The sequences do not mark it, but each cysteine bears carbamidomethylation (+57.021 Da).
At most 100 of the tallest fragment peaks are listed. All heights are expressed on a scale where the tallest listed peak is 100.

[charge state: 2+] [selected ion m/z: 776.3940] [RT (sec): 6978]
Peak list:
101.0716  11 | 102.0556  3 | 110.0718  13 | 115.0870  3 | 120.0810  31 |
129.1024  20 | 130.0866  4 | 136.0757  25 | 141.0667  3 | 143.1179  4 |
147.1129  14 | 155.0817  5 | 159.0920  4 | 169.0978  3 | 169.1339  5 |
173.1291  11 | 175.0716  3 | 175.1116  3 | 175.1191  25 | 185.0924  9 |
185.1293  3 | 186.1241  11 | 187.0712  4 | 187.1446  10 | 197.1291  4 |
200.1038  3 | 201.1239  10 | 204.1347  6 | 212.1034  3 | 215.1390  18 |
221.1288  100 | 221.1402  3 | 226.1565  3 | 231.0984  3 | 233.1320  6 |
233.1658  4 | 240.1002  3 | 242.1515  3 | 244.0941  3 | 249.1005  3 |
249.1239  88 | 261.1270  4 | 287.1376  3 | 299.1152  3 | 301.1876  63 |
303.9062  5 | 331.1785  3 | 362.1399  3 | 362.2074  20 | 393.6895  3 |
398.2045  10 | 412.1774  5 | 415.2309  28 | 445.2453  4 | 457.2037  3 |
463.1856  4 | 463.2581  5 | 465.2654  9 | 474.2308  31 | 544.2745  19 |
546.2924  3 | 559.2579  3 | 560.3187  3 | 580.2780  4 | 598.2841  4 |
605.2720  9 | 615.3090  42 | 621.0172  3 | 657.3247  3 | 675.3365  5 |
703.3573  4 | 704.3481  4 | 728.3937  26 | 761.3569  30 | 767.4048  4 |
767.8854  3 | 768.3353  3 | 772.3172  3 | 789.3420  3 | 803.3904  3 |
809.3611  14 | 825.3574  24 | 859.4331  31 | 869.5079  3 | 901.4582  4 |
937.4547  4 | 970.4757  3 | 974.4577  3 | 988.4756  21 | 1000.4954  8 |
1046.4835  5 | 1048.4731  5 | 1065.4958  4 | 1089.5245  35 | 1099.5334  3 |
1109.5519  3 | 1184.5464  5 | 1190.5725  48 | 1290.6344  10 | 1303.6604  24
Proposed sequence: TFLTTEMIAENPGK
Assignment confidence: confident
Formula: C68H110N16O23S
Theoretical neutral mass: 1550.7650 Da
Matched intensity: 64%
Bond coverage: 12 of 13
Protein match: Ferroxidase HEPHL1 (HEPHL1, Q6MZM0)
Organism: Homo sapiens
Order not fixed by the main ion series: T1-F2
Ion assignments:
- 102.0556: E immonium
- 120.0810: F immonium
- 129.1024: y1-H2O
- 130.0866: y1-NH3
- 147.1129: y1
- 155.0817: int. PG
- 185.1293: int. IA
- 186.1241: y2-H2O
- 187.1446: int. LT-CO
- 197.1291: int. LT-H2O
- 204.1347: y2
- 212.1034: int. NP
- 215.1390: int. LT
- 221.1288: a2
- 231.0984: int. TE
- 244.0941: int. EN
- 249.1239: b2
- 301.1876: y3
- 362.1399: int. TEM
- 362.2074: b3
- 398.2045: y4-NH3
- 415.2309: y4
- 445.2453: b4-H2O
- 463.1856: int. TTEM
- 463.2581: b4
- 544.2745: y5
- 546.2924: b5-H2O
- 598.2841: y6-NH3
- 615.3090: y6
- 675.3365: b6-H2O
- 728.3937: y7
- 767.8854: precursor-NH3^2
- 859.4331: y8
- 970.4757: y9-H2O
- 988.4756: y9
- 1089.5245: y10
- 1190.5725: y11
- 1303.6604: y12

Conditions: The sample under study is from Homo sapiens. Experimental condition: material: stimulated saliva; extract: LysC and trypsin digest; method: nano-LC C18 reversed phase, Q Exactive HF, top12 DDA HCD. Spectra were acquired by HCD fragmentation.